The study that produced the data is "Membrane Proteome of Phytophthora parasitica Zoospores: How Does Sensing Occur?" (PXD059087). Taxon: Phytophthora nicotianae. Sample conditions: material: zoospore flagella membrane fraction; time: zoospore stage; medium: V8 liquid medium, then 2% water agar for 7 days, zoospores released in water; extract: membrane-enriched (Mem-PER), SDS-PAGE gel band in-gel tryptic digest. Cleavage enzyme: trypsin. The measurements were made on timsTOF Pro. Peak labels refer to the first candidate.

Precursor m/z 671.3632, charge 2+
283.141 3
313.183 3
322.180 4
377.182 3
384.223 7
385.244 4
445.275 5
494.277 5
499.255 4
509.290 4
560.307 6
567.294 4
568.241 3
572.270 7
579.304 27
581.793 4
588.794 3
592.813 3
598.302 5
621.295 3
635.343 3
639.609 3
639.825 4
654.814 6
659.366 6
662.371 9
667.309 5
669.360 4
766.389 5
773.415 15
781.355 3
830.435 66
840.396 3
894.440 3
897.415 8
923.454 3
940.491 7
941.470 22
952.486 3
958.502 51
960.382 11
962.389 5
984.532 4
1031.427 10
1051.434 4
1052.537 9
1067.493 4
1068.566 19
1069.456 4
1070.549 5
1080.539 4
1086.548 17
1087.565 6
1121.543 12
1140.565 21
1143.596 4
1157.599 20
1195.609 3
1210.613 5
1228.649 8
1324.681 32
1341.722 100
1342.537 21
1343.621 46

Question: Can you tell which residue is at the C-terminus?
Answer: Lysine (K).

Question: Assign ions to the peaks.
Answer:
1341.72 → prec
830.44 → y(8)
958.50 → y(9)
579.30 → y(11)^2+
941.47 → y(9)-17
1140.57 → y(11)-17
1157.60 → y(11)
1086.55 → y(10)
773.42 → y(7)
1228.65 → y(12)
384.22 → b(4)
940.49 → y(9)-18
560.31 → y(5)
659.37 → y(6)
445.28 → y(4)
1210.61 → y(12)-18
494.28 → b(5)-18
1195.61 → b(12)

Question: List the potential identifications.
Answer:
- LAAQQGNVDANLK (prob. 99%)

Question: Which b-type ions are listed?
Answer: b4 and b12.

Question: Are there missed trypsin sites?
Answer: Missed cleavages: none.